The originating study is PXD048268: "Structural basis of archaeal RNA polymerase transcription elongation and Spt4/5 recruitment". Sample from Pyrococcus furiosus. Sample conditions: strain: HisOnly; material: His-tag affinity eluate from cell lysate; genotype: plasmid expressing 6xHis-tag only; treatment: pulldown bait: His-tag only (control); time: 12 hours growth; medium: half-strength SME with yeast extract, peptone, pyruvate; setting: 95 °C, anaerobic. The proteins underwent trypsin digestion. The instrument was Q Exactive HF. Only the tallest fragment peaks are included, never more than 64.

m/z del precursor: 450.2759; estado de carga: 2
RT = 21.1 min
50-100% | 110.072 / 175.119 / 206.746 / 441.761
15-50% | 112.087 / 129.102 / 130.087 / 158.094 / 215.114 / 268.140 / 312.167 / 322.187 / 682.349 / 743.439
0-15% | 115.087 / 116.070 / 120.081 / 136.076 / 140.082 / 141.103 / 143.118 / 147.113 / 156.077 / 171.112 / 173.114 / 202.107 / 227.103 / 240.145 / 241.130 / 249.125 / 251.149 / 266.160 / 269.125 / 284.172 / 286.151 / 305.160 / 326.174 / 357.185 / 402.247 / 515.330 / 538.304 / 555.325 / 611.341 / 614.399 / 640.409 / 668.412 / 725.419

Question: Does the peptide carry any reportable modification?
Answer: Nope.

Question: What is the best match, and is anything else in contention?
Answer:
* REVLGIGR, 99%

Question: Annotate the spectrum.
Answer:
m/z 112.087: R-NH3 immonium
m/z 158.094: y1-NH3
m/z 175.119: y1
m/z 215.114: y2-NH3
m/z 268.140: b2-H2O
m/z 269.125: b2-NH3
m/z 286.151: b2
m/z 402.247: y4
m/z 441.761: precursor-NH3++
m/z 515.330: y5
m/z 538.304: b5-NH3
m/z 555.325: b5
m/z 614.399: y6
m/z 640.409: a6
m/z 668.412: b6
m/z 743.439: y7

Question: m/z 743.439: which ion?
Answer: At m/z 743.439: y7, corresponding to the last 7 residues (EVLGIGR), charge 1+.

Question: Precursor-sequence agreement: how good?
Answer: m/z calculated: 450.2747. Resulting error: +2.7 ppm.

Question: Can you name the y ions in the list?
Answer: y1, y4, y5, y6 and y7.